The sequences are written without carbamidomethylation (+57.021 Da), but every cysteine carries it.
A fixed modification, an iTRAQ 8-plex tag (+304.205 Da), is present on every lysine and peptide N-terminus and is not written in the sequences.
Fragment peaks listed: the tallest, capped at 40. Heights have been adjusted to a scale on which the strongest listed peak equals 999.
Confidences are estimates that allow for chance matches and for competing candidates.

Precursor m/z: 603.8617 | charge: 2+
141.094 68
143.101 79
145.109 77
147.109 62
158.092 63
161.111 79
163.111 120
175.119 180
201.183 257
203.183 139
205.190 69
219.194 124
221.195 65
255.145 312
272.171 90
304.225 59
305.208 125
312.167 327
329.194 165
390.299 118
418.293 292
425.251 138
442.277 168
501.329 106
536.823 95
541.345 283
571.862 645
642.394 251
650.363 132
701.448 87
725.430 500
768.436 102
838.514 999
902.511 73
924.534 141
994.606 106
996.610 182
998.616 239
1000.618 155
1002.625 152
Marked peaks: 571.862 prec-CH4SO^2+; 725.430 y7-CH4SO; 312.167 y3-NH3; 255.145 y2-NH3; 418.293 b1; 541.345 y5; 642.394 y6; 175.119 y1; 442.277 y4; 329.194 y3; 425.251 y4-NH3; 390.299 a1; 272.171 y2; 701.448 b4-CH4SO; 158.092 y1-NH3
Match: LM[+15.9949]TVLGPR, confident
PTMs: oxidation on M2
Molecular formula: C46[13C]7H95N14[15N]O14S
Bonds covered: 7 of 7
Protein: 50S ribosomal protein L17 (PTTT1_LOCUS13283, A0A8J9SSD4)
Neutral mass: 1205.709 Da

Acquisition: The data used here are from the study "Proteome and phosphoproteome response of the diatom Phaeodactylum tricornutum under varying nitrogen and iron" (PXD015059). The sample is from Phaeodactylum tricornutum. Experimental condition: material: cells. Digestion: trypsin. Analysis was carried out on LTQ Orbitrap Velos.